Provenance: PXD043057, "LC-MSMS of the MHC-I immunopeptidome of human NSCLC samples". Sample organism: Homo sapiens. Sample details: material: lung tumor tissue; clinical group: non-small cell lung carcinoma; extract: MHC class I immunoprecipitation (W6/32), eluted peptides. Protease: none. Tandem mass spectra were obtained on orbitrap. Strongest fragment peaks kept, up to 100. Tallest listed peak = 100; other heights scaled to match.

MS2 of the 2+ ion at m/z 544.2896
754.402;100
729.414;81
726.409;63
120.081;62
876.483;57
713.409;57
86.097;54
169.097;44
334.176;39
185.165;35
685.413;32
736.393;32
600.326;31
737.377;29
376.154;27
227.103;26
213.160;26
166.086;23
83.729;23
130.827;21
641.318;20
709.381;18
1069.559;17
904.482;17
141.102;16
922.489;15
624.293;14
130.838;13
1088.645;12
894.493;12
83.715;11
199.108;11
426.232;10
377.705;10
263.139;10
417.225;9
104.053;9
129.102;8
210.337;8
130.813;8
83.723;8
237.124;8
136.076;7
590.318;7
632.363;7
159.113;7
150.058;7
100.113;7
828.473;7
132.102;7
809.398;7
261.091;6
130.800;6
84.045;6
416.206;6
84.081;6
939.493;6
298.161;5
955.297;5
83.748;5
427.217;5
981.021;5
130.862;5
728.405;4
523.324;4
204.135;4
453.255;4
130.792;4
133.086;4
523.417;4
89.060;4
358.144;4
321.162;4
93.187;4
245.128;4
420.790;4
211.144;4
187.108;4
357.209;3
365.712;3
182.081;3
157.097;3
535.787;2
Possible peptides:
1. QMRPQLPAF - 99%
Formula: C49H78N14O12S; Calculated mass: 1086.5644 Da; Error: +0.2 ppm; Bonds covered: 6 of 8; Order taken from the database: Q1-M2, P4-Q5
Fragment matches:
m/z 166.086: y1
m/z 237.124: y2
m/z 334.176: y3
m/z 828.473: y7
m/z 416.206: b3
m/z 641.318: b5
m/z 321.162: b5^2
m/z 754.402: b6
m/z 377.705: b6^2
m/z 426.232: b7^2
m/z 922.489: b8
m/z 624.293: b5-17
m/z 736.393: b6-18
m/z 737.377: b6-17
m/z 417.225: b7-18^2
m/z 904.482: b8-18
m/z 726.409: a6
m/z 894.493: a8
m/z 84.045: immonium Q-17
m/z 86.097: immonium L/I
m/z 104.053: immonium M
m/z 120.081: immonium F